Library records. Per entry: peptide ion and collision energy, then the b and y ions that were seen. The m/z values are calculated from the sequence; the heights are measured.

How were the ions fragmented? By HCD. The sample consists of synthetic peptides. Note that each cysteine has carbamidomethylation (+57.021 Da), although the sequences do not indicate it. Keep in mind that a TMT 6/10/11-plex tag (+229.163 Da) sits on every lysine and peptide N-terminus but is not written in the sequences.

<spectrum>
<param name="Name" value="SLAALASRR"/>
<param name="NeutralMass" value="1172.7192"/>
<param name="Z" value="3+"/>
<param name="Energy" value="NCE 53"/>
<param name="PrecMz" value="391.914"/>
<mass_to_charge>166.114 175.119 245.148 301.690 317.202 337.209 418.252 430.286 489.289 501.323 572.361</mass_to_charge>
<RelativeIntensity>1 83 1 1 100 1 1 52 1 28 5</RelativeIntensity>
<label>"y(2)²⁺" "y(1)" "y(4)²⁺" "y(5)²⁺" "b(1)" "y(6)²⁺" "y(3)" "b(2)" "y(4)" "b(3)" "b(4)"</label>
</spectrum>

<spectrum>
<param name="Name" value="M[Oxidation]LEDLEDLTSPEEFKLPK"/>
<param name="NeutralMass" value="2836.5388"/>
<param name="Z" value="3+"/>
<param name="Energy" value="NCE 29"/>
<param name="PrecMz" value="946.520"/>
<mass_to_charge>376.276 377.206 472.339 473.328 490.290 545.873 586.413 610.394 619.332 723.442 734.359 766.958 817.482 847.443 874.024 931.537 943.670 976.486 996.059 1052.601 1090.739 1091.513 1110.114 1126.574 1174.635 1183.116 1204.597 1219.781 1231.177 1305.645 1348.824 1392.677 1445.877 1532.909 1618.772 1633.957</mass_to_charge>
<RelativeIntensity>14 18 14 100 7 31 24 32 11 76 31 41 25 14 57 27 11 13 11 47 13 44 18 25 8 33 11 7 20 12 7 12 32 13 5 7</RelativeIntensity>
<label>"y(1)" "b(1)" "y(4)²⁺" "y(2)" "b(2)" "y(5)²⁺" "y(3)" "y(6)²⁺" "b(3)" "y(8)²⁺" "b(4)" "y(9)²⁺" "y(10)²⁺" "b(5)" "y(11)²⁺" "y(12)²⁺" "y(4)" "b(6)" "y(13)²⁺" "y(14)²⁺" "y(5)" "b(7)" "y(15)²⁺" "b(15)²⁺" "y(16)²⁺" "b(16)²⁺" "b(8)" "y(6)" "y(17)²⁺" "b(9)" "y(7)" "b(10)" "y(8)" "y(9)" "b(12)" "y(10)"</label>
</spectrum>

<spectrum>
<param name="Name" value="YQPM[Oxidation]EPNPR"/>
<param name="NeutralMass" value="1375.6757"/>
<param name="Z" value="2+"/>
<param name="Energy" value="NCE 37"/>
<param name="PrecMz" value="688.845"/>
<mass_to_charge>175.119 272.172 386.215 393.234 483.267 521.292 612.310 618.345 765.380 856.398 894.423 984.457 1105.519</mass_to_charge>
<RelativeIntensity>10 24 1 51 100 79 7 3 7 13 15 5 5</RelativeIntensity>
<label>"y(1)" "y(2)" "y(3)" "b(1)" "y(4)" "b(2)" "y(5)" "b(3)" "b(4)" "y(7)" "b(5)" "y(8)" "b(7)"</label>
</spectrum>

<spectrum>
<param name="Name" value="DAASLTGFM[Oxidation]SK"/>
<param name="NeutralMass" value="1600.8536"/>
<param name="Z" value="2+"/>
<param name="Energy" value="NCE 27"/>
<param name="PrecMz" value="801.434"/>
<mass_to_charge>345.197 376.276 416.234 463.308 487.271 574.303 610.343 687.387 757.412 788.435 814.433 845.457 915.481 992.525 1028.565 1115.597 1186.634</mass_to_charge>
<RelativeIntensity>100 51 62 40 77 51 17 76 13 59 55 23 49 26 17 30 13</RelativeIntensity>
<label>"b(1)" "y(1)" "b(2)" "y(2)" "b(3)" "b(4)" "y(3)" "b(5)" "y(4)" "b(6)" "y(5)" "b(7)" "y(6)" "b(8)" "y(7)" "y(8)" "y(9)"</label>
</spectrum>

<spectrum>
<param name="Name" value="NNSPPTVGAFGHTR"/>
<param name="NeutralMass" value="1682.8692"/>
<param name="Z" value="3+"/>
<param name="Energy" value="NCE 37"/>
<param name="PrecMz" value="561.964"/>
<mass_to_charge>175.119 207.116 235.627 276.167 309.161 344.213 344.680 373.191 413.226 422.725 458.256 470.247 521.775 545.288 570.301 617.315 642.341 688.353 745.374 840.441 844.442 939.510 945.490 996.531 1042.543 1067.568 1139.596</mass_to_charge>
<RelativeIntensity>11 2 2 5 6 9 2 4 5 2 36 22 2 100 8 23 3 16 81 20 25 2 17 3 23 2 1</RelativeIntensity>
<label>"y(1)" "y(3)²⁺" "y(4)²⁺" "y(2)" "y(5)²⁺" "b(1)" "y(6)²⁺" "y(7)²⁺" "y(3)" "y(8)²⁺" "b(2)" "y(4)" "y(10)²⁺" "b(3)" "y(11)²⁺" "y(5)" "b(4)" "y(6)" "y(7)" "b(6)" "y(8)" "b(7)" "y(9)" "b(8)" "y(10)" "b(9)" "y(11)"</label>
</spectrum>

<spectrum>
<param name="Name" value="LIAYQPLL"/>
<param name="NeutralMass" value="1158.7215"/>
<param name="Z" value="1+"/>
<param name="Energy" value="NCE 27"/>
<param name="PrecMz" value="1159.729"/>
<mass_to_charge>342.239 343.254 456.338 470.297 527.375 690.439 817.482 818.497 1028.634</mass_to_charge>
<RelativeIntensity>5 10 16 2 22 32 2 100 13</RelativeIntensity>
<label>"y(3)" "b(1)" "b(2)" "y(4)" "b(3)" "b(4)" "y(7)" "b(5)" "b(7)"</label>
</spectrum>

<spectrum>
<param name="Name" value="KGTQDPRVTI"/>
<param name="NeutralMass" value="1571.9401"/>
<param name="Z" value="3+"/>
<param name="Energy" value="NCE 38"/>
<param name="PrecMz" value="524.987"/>
<mass_to_charge>233.150 373.252 437.282 494.795 585.372</mass_to_charge>
<RelativeIntensity>1 1 3 100 37</RelativeIntensity>
<label>"y(2)" "b(3)²⁺" "b(4)²⁺" "b(5)²⁺" "y(5)"</label>
</spectrum>

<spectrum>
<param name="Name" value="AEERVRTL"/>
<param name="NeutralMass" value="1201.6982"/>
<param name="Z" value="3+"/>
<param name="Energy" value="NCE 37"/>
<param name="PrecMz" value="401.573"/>
<mass_to_charge>132.102 233.150 301.207 322.714 358.200 387.235 389.251 407.735 430.250 451.756 488.319 559.292</mass_to_charge>
<RelativeIntensity>15 13 68 13 31 47 21 5 100 6 32 19</RelativeIntensity>
<label>"y(1)" "y(2)" "b(1)" "y(5)²⁺" "b(4)²⁺" "y(6)²⁺" "y(3)" "b(5)²⁺" "b(2)" "y(7)²⁺" "y(4)" "b(3)"</label>
</spectrum>

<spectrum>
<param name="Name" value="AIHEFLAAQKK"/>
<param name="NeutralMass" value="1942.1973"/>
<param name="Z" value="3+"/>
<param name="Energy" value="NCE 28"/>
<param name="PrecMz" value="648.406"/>
<mass_to_charge>276.179 301.207 340.700 367.270 376.276 414.234 414.291 431.300 466.818 470.776 502.337 506.295 551.350 558.879 632.413 680.393 696.934 733.534 765.464 784.472 822.006 827.461 861.592 932.629 940.545 1003.666 1011.582 1082.620 1116.750 1210.678 1263.819 1392.861</mass_to_charge>
<RelativeIntensity>18 100 53 11 72 40 85 21 30 20 37 11 42 20 44 55 53 22 80 19 34 35 23 38 32 45 25 12 23 6 21 13</RelativeIntensity>
<label>"b(3)²⁺" "b(1)" "b(4)²⁺" "y(2)²⁺" "y(1)" "b(5)²⁺" "b(2)" "y(3)²⁺" "y(4)²⁺" "b(6)²⁺" "y(5)²⁺" "b(7)²⁺" "b(3)" "y(6)²⁺" "y(7)²⁺" "b(4)" "y(8)²⁺" "y(2)" "y(9)²⁺" "b(10)²⁺" "y(10)²⁺" "b(5)" "y(3)" "y(4)" "b(6)" "y(5)" "b(7)" "b(8)" "y(6)" "b(9)" "y(7)" "y(8)"</label>
</spectrum>

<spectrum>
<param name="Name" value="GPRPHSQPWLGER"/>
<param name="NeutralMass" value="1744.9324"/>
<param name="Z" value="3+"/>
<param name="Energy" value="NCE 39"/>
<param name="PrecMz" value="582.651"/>
<mass_to_charge>175.119 270.676 287.192 304.162 361.183 387.732 431.248 474.267 495.278 540.346 543.804 555.278 603.804 636.844 660.346 693.386 721.896 730.381 757.399 786.418 885.458 972.490 989.548 1206.601</mass_to_charge>
<RelativeIntensity>100 9 9 4 11 8 19 14 48 5 27 11 5 39 11 11 17 7 63 26 8 22 7 10</RelativeIntensity>
<label>"y(1)" "b(3)²⁺" "b(1)" "y(2)" "y(3)" "b(5)²⁺" "b(6)²⁺" "y(4)" "b(7)²⁺" "b(3)" "b(8)²⁺" "y(9)²⁺" "y(10)²⁺" "b(9)²⁺" "y(5)" "b(10)²⁺" "b(11)²⁺" "y(12)²⁺" "y(6)" "b(12)²⁺" "y(7)" "y(8)" "b(7)" "y(10)"</label>
</spectrum>

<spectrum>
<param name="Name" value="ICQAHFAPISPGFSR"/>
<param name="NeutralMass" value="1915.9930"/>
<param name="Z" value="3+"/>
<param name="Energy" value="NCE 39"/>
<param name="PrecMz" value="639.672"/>
<mass_to_charge>175.119 262.151 282.150 343.254 409.219 420.223 430.735 466.241 493.758 503.285 529.276 563.294 608.317 631.344 650.326 702.381 763.410 839.440 860.462 931.500 986.508 1057.545 1078.568 1215.627</mass_to_charge>
<RelativeIntensity>14 2 2 10 1 97 3 2 20 15 13 23 1 43 26 100 10 14 73 33 3 3 16 2</RelativeIntensity>
<label>"y(1)" "y(2)" "y(5)²⁺" "b(1)" "y(3)" "b(5)²⁺" "y(8)²⁺" "y(4)" "b(6)²⁺" "b(2)" "b(7)²⁺" "y(5)" "y(11)²⁺" "b(3)" "y(6)" "b(4)" "y(7)" "b(5)" "y(8)" "y(9)" "b(6)" "b(7)" "y(10)" "y(11)"</label>
</spectrum>